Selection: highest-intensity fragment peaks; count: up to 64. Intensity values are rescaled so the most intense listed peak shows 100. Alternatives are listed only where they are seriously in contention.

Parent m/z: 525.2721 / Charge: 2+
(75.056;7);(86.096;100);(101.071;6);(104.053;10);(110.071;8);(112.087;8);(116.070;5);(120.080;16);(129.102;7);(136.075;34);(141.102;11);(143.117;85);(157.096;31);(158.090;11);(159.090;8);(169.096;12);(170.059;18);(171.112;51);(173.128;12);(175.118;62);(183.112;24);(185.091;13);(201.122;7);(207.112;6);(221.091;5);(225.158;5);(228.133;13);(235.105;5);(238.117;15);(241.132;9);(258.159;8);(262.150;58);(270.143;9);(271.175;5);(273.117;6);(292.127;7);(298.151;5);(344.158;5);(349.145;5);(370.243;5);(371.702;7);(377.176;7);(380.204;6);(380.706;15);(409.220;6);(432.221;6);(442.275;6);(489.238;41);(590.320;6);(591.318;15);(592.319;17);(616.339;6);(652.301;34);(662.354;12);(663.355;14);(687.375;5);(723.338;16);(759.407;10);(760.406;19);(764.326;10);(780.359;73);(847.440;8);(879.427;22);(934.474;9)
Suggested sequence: GIVGAYGAADR [high, 99%]
PTMs: none
Molecular formula: C45H72N14O15
Error: -0.5 ppm
Matched intensity: 58%
Precursor neutral mass: 1048.530 Da
Specificity: one end was not made by the enzyme
Order taken from the database: G1-I2, A8-D10
Assigned peaks:
mz,ion
86.096,L/I immonium
143.117,a2
780.359,y8
175.118,y1
171.112,b2
489.238,y5
136.075,Y immonium
652.301,y6
157.096,int. VG
879.427,y9
723.338,y7
228.133,int. VGA
158.090,y1-NH3
112.087,R-NH3 immonium
129.102,int. VG-CO
292.127,int. GAY
207.112,int. AY-CO
432.221,y4
273.117,y2-NH3
344.158,y3-NH3
221.091,int. YG
235.105,int. AY

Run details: The protease here was trypsin. The fragmentation method was HCD.